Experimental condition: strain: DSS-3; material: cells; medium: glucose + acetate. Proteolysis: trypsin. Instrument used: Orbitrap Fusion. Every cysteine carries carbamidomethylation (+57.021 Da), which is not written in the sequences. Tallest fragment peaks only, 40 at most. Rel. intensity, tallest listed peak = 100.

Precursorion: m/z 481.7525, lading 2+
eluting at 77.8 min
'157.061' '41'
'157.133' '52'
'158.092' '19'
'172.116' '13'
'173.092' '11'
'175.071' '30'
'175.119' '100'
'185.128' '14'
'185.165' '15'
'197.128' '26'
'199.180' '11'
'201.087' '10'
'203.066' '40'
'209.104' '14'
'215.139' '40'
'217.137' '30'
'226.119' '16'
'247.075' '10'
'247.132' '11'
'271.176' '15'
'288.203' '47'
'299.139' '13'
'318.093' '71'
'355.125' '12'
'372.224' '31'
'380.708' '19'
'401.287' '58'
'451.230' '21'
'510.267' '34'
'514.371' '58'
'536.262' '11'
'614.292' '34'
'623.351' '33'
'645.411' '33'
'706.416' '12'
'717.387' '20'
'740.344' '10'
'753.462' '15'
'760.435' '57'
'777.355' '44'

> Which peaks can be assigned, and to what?
158.092 (y1-NH3), 175.071 (a2), 175.119 (y1), 203.066 (b2), 247.075 (int. DM), 271.176 (y2-NH3), 288.203 (y2), 318.093 (b3), 401.287 (y3), 514.371 (y4), 645.411 (y5), 760.435 (y6)

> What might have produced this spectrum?
SDDMIILR, very high